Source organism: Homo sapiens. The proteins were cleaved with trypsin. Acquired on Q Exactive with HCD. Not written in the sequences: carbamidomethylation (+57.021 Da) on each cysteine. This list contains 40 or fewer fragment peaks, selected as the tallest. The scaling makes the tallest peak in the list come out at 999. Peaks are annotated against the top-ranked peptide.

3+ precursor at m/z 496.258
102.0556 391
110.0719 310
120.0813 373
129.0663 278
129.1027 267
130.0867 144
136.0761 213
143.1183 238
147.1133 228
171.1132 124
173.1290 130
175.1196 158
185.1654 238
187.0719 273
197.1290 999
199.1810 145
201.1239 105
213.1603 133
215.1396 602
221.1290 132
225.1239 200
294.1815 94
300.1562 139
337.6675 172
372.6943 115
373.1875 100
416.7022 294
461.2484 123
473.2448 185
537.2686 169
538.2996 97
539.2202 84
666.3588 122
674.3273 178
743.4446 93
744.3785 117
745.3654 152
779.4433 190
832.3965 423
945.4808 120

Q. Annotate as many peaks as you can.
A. y1 +K (147.1133) | y2 +F (294.1815) | y4 +DQ (537.2686) | y5 +H (674.3273) | y5 2+ (337.6675) | y6 +A (745.3654) | y6 2+ (373.1875) | y7 +S (832.3965) | y7 2+ (416.7022) | y8 +I (945.4808) | y8 2+ (473.2448) | y1-H2O (129.1027) | y1-NH3 (130.0867) | b2-H2O (225.1239) | a1 (102.0556) | a2 (215.1396) | internal GL-CO (143.1183) | internal GL (171.1132) | internal IS-CO (173.1290) | internal EG (187.0719) | internal IS (201.1239) | internal IEG (300.1562) | Imm-H (110.0719) | Imm-F (120.0813)

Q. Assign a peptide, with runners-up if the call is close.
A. EIEGLISAHDQFK
Confidence: very high, 99%